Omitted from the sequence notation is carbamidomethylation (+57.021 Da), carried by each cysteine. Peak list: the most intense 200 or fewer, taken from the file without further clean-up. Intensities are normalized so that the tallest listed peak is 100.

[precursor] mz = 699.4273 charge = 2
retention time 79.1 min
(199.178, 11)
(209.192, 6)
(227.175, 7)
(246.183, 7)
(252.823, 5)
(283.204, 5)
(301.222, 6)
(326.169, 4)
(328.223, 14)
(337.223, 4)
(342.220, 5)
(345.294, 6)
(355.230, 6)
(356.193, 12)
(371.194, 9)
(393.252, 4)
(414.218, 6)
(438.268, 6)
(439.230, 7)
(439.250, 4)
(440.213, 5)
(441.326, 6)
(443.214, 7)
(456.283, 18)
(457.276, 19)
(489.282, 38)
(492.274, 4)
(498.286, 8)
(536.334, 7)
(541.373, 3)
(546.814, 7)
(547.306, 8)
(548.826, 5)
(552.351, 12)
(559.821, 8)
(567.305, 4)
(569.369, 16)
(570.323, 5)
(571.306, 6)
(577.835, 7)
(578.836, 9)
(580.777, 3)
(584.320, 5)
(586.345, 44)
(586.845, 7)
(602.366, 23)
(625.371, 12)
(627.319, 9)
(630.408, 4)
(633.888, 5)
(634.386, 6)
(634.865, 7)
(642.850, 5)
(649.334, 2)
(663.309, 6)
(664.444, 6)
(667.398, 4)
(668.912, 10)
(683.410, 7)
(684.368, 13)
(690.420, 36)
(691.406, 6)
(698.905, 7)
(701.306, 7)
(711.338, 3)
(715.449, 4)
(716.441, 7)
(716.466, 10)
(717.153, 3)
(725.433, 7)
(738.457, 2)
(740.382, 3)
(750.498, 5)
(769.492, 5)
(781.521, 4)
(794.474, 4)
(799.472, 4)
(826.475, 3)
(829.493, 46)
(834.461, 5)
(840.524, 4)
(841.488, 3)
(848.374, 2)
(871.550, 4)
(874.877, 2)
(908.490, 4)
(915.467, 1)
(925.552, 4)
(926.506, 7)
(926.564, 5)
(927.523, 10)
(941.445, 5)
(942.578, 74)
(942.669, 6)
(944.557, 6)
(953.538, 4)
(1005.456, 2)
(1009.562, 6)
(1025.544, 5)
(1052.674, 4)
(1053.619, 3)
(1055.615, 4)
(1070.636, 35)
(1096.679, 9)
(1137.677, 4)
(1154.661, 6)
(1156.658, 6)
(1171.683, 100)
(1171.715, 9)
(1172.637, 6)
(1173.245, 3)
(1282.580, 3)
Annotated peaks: 246.18 (y2 +VK), 489.28 (y4 +WG), 602.37 (y5 +L), 715.45 (y6 +L), 829.49 (y7 +N), 942.58 (y8 +L), 1070.64 (y9 +Q), 1171.68 (y10 +T), 586.35 (y10^2), 227.18 (b2 +IL), 328.22 (b3 +T), 456.28 (b4 +Q), 569.37 (b5 +L), 683.41 (b6 +N), 925.55 (y8-NH3), 1154.66 (y10-NH3), 577.84 (y10-NH3^2), 633.89 (y11-H2O^2), 438.27 (b4-H2O), 199.18 (a2), 541.37 (a5), 690.42 (parent-H2O^2), 356.19 (internal-QLN), 586.85 (y10^2 M+1), 634.39 (y11-H2O^2 M+1)
Sequence: ILTQLNLLWGVK
Reliability: 0.99
Formula: C67H112N16O16; Calculated monoisotopic mass: 1396.8442 Da; Precursor mass error: -3.0 ppm; Explained intensity: 52%; Bond coverage: 8 of 11; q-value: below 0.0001; Precursor neutral mass: 1396.840 Da; Order taken from the database: W9-G10, V11-K12

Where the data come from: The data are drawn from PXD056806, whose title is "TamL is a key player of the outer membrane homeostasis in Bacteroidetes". The origin of the sample is Flavobacterium johnsoniae. Sample details: medium: CYE medium. Proteolysis was carried out with trypsin. What were the spectra measured on? timsTOF Pro.